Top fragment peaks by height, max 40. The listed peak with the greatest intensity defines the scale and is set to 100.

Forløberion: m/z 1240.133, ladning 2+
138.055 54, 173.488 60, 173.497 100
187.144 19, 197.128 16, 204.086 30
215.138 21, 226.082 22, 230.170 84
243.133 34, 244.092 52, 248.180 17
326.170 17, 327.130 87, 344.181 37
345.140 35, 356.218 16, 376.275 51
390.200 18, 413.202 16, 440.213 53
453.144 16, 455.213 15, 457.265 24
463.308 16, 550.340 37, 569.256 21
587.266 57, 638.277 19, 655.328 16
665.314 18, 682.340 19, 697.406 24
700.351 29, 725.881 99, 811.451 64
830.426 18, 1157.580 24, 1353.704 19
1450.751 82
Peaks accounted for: 725.881 -> y11++ | 327.130 -> b3-H2O | 230.170 -> intact tag | 1450.751 -> y11 | 811.451 -> y5 | 587.266 -> b5 | 440.213 -> b4-H2O | 244.092 -> b2 | 376.275 -> y1 | 344.181 -> int(ETL) | 550.340 -> y3 | 345.140 -> b3 | 243.133 -> int(LE) | 700.351 -> b6 | 697.406 -> y4 | 1157.580 -> y8 | 457.265 -> int(TLEL) | 226.082 -> b2-H2O | 569.256 -> b5-H2O | 215.138 -> int(TL) | 1353.704 -> y10 | 682.340 -> b6-H2O | 187.144 -> int(TL-CO) | 326.170 -> int(ETL-H2O) | 463.308 -> y2 | 197.128 -> int(PV) | 356.218 -> int(LEL)
Sequence: NETLELLSEPPVC(cam)SVNFSSK(tmt)
Assignment confidence: near certain
Alternative assignments: n/a
Molecular formula: C105[13C]4H176N25[15N]O37S; Intensity explained: 73%; Bonds covered: 12 of 19; Neutral mass: 2478.251 Da; Residues whose order the peaks leave open: N1-E2, L4-E5, L7-E9, P11-V12, C13-V15

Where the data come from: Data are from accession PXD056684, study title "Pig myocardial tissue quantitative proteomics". The origin of the sample is Sus scrofa domesticus. The sample: strain: Large White; material: myocardial tissue. enzyme=trypsin. The instrument in this experiment was Orbitrap Fusion; ions were fragmented by HCD.